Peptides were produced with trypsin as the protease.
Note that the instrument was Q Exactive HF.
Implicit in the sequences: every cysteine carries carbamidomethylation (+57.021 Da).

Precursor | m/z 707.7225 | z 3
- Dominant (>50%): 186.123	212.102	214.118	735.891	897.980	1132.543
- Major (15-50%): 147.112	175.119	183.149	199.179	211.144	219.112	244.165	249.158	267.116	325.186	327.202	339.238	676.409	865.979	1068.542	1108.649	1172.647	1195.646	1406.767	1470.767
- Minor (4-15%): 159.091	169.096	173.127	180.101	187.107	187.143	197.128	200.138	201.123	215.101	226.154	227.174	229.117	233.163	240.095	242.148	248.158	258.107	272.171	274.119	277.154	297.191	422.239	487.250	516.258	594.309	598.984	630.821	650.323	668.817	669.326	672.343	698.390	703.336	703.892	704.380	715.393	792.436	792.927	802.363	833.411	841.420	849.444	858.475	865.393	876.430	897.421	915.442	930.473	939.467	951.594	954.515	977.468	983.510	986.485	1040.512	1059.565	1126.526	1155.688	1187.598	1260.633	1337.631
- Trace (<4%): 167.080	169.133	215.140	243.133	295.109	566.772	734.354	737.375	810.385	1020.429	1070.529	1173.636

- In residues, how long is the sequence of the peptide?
  The peptide has 19 residues.

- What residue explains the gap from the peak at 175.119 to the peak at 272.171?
  The observed gap, 97.052, agrees with the residue mass of proline (P), 97.053.

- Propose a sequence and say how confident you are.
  {"NVIPNIPIKPGLEGYPM(ox)PR": 0.99}

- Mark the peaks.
  m/z 175.119: y1
m/z 272.171: y2
m/z 516.258: y4
m/z 865.393: y7
m/z 1132.543: y10
m/z 566.772: y10^2
m/z 1260.633: y11
m/z 630.821: y11^2
m/z 1470.767: y13
m/z 735.891: y13^2
m/z 792.436: y14^2
m/z 849.444: y15^2
m/z 897.980: y16^2
m/z 598.984: y16^3
m/z 954.515: y17^2
m/z 214.118: b2
m/z 327.202: b3
m/z 672.343: y6-64
m/z 1068.542: y10-64
m/z 1406.767: y13-64
m/z 703.892: y13-64^2
m/z 865.979: y16-64^2
m/z 186.123: a2
m/z 325.186: IPN internal
m/z 339.238: PIK internal
m/z 422.239: PNIP internal